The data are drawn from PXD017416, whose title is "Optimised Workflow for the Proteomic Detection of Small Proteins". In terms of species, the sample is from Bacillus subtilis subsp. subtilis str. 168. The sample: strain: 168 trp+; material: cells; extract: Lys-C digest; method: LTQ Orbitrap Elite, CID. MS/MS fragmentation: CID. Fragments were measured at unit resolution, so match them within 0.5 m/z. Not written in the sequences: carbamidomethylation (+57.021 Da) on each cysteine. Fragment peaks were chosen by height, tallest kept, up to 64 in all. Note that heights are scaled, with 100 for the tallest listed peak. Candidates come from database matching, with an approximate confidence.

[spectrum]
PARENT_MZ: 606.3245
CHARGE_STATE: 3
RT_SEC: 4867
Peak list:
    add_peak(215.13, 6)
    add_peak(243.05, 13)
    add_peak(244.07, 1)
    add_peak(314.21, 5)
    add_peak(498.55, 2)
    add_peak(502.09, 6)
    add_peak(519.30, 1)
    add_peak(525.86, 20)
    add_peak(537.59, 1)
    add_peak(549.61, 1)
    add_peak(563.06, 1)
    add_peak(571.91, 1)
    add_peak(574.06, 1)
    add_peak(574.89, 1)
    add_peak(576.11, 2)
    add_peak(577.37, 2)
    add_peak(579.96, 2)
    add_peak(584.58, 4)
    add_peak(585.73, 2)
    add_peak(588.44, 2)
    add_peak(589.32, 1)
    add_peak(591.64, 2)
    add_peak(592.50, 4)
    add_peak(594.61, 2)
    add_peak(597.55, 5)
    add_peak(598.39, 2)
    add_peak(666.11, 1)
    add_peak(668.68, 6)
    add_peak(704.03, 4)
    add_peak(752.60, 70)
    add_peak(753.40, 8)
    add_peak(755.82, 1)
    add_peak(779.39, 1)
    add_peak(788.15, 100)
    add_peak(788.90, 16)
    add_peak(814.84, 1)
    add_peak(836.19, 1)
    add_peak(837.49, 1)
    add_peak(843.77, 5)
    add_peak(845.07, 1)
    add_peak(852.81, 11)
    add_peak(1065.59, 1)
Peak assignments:
mz,ion
788.15,y14^2+
752.60,y13^2+
525.86,y14^3+
243.05,b2
852.81,y15^2+
215.13,a2
502.09,y13^3+
314.21,b3
704.03,y12^2+
Interpretation: LEAPAPIDRNIYVMSK, probable
PTMs: none | Elemental formula: C81H133N21O24S | Precursor mass error: -2.0 ppm | Explained intensity: 72% | Bond coverage: 4 of 15 | Precursor neutral mass: 1815.952 Da | Order taken from the database: A5-K16